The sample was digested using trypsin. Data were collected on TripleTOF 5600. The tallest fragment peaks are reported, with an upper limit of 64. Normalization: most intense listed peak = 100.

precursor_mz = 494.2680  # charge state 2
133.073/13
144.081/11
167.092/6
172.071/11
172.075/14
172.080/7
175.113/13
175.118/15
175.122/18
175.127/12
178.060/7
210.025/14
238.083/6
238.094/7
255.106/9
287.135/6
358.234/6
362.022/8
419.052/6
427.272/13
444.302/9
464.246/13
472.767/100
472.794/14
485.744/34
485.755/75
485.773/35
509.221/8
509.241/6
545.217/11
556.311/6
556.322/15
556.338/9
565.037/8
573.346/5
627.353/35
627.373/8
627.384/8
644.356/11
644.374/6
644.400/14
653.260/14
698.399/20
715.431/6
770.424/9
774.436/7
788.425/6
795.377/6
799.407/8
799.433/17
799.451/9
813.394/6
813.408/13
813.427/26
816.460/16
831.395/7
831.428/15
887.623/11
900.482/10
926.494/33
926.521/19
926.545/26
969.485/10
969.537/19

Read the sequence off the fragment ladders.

The 2+ precursor ion, m/z 494.2680, has neutral mass 986.521 Da.

We read the y series from the C-terminus, starting from water plus a proton (19.018):
y1 175.118: +156.100 = R
y3 444.302: +269.184 = maybe L/I + R; order not shown
y4 573.346: +129.044 = E
y5 644.374: +71.028 = A
y6 715.431: +71.057 = A
y7 816.460: +101.029 = T
Taking the last y ion from MH+ leaves 171.07 = maybe G + N; order not shown

The b series goes from the N-terminus, and its starting value is a proton (1.007):
b(n) 172.071: +171.064 = maybe G + N; order not shown
b(n) 813.427: +641.356 = an unassigned stretch
From the end of the b ladder to the whole peptide (MH+, less water): 156.09 = R

So far the sequence reads (171.064 Da)TAAE(269.184 Da)R, with masses in place of the unread parts.

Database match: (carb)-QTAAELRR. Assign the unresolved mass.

(carb)-Q weighs 171.064, for the gap of 171.064.
LR weighs 269.185, for the gap of 269.184.
Total: 986.526 Da calculated, 986.521 Da from the precursor.

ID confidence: 85%
Labelled peaks: b1 = 172.07, y1 = 175.12, b2-H2O = 255.11, y3-NH3 = 427.27, y3 = 444.30, parent-NH3 2+ = 485.76, y4-NH3 = 556.32, y4 = 573.35, y5-NH3 = 627.35, y5 = 644.37, y6-NH3 = 698.40, y6 = 715.43, y7-NH3 = 799.45, b7 = 813.43, y7 = 816.46